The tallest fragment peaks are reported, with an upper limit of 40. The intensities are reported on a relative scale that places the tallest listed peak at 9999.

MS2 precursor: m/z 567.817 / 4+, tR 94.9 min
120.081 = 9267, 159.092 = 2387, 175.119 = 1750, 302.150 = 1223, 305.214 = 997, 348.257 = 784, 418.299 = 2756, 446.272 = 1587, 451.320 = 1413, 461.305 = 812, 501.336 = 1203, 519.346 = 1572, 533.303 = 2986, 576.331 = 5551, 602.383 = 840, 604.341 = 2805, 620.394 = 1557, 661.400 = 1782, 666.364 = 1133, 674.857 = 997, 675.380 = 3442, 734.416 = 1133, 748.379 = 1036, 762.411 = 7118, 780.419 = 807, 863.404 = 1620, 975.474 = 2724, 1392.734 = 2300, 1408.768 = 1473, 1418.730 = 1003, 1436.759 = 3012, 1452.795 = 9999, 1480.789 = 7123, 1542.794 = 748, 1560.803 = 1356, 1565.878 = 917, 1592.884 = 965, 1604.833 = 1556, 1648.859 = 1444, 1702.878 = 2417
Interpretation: (tmtpro)-LTTPATLTLPEIAASGLTR plus a calcium ion in place of two protons (+37.947 Da), site not determined - 90%
Precursor neutral mass: 2267.239 Da
Peak identities: 175.119 is y1; 305.214 is cleaved tag; 418.299 is b1; 446.272 is y4; 501.336 is b2-H2O; 519.346 is b2; 533.303 is y5; 602.383 is b3-H2O; 604.341 is y6; 620.394 is b3; 675.380 is y7; 1452.795 is a11; 1480.789 is b11; 1648.859 is y16

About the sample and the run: Species of origin: Rattus norvegicus. Recorded for this sample: material: hippocampus; time: aged (70 weeks old at start); tmt mix: ethanol gavage and water gavage rats; fraction: 14. The digestion used trypsin. Data acquired on Q Exactive HF.